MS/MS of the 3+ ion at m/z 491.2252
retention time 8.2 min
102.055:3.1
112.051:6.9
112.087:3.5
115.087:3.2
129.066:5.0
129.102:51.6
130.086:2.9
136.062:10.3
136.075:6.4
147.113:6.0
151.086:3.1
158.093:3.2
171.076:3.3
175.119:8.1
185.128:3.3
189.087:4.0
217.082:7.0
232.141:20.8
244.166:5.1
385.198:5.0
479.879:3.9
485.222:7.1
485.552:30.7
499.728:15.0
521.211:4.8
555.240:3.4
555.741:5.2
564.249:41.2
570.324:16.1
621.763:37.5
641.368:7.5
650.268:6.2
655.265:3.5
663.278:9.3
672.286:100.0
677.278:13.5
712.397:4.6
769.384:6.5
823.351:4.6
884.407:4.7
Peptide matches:
* KTDEGTYRC[Carbamidomethyl]EGR (99%)
Modified residues: carbamidomethylation on C9; Elemental formula: C58H94N20O23S; Calculated mass: 1470.6521 Da; Explained intensity: 65%; Backbone bonds with an ion: 7 of 11; Protein: Neural cell adhesion molecule 1 (Ncam1, P13595); Residues: 181-192; Taxon: Mus musculus
Labelled peaks:
175.119  y1 +R
232.141  y2 +G
521.211  y4 +C[Carbamidomethyl]E
499.728  y8(2+)
564.249  y9(2+) +E
621.763  y10(2+) +D
672.286  y11(2+) +T
158.093  y1-17
823.351  y6-17
555.240  y9-18(2+)
555.741  y9-17(2+)
663.278  y11-18(2+)
485.222  precursor-18(3+)
485.552  precursor-17(3+)
189.087  internal TD-28
217.082  internal TD
102.055  immonium E
112.087  immonium R-17
136.075  immonium Y

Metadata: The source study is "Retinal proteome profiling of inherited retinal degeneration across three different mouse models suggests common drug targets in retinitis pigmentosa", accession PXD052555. Sample origin: Mus musculus. Conditions of this sample: material: retina; genotype: Pde6b rd10 homozygous; health: retinitis pigmentosa model; time: postnatal day 38; setting: dark rearing to postnatal day 28, then cyclic light rearing for 9 days; sex: male. Proteolysis: trypsin. These are HCD spectra acquired on Q Exactive.